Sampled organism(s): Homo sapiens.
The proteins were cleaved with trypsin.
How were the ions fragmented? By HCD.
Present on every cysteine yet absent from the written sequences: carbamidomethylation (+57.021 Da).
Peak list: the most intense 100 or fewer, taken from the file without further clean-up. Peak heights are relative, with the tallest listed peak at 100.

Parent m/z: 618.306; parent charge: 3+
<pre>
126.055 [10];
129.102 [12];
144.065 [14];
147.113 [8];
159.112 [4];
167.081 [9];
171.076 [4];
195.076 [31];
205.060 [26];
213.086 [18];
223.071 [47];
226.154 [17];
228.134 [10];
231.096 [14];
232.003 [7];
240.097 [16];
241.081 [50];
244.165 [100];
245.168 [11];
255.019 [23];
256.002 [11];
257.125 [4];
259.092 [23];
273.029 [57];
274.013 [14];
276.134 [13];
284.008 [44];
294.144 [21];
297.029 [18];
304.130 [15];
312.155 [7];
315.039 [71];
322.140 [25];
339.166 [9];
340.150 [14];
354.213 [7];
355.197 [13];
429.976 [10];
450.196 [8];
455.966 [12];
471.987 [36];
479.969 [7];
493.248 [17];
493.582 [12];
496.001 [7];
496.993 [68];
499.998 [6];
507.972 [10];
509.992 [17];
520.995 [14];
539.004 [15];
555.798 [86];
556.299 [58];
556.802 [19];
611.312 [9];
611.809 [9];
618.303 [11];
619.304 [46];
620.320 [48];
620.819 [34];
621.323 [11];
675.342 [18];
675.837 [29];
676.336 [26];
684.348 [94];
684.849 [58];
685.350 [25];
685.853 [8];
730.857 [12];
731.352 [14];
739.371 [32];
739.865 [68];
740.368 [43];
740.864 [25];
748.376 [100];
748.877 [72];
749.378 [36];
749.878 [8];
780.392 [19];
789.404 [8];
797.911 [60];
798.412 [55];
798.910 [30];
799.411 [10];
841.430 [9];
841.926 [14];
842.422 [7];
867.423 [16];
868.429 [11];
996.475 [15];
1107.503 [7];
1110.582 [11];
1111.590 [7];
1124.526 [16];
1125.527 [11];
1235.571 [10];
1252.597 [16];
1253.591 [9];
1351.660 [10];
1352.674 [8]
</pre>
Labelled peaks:
129.10: y1-H2O
144.07: a1
147.11: y1
226.15: y2-H2O
228.13: VQ internal
231.10: a2
241.08: b2-H2O
244.17: y2
245.17: y2 isotope
257.13: QQ internal
259.09: b2
340.15: b3-H2O
354.21: y3-H2O
355.20: y3-NH3
555.80: y9++
556.30: y9++ isotope
556.80: y9++ 2nd isotope
611.31: y10-H2O++
611.81: y10-H2O++ isotope
618.30: p+++
620.32: y10++
620.82: y10++ isotope
621.32: y10++ 2nd isotope
675.34: y11-H2O++
675.84: y11-NH3++
676.34: y11-NH3++ isotope
684.35: y11++
684.85: y11++ isotope
685.35: y11++ 2nd isotope
685.85: y11++ 3rd isotope
739.37: y12-H2O++
739.87: y12-NH3++
740.37: y12-NH3++ isotope
740.86: y12-NH3++ 2nd isotope
748.38: y12++
748.88: y12++ isotope
749.38: y12++ 2nd isotope
749.88: y12++ 3rd isotope
789.40: y13-NH3++
797.91: y13++
798.41: y13++ isotope
798.91: y13++ 2nd isotope
799.41: y13++ 3rd isotope
841.43: y14++
841.93: y14++ isotope
842.42: y14++ 2nd isotope
1107.50: b9-H2O
1110.58: y9
1111.59: y9 isotope
First choice: (ac)-ESVQQEPEREQVQPK
How sure: 99%
Chemical formula: C77H125N23O30
Monoisotopic mass: 1851.8963 Da
Explained intensity: 60%
Cleavages seen: 8 of 14
Protein: Ubiquitin-conjugating enzyme E2 E2 (UBE2E2, Q96LR5)
Residues the ladder does not order: P7-Q13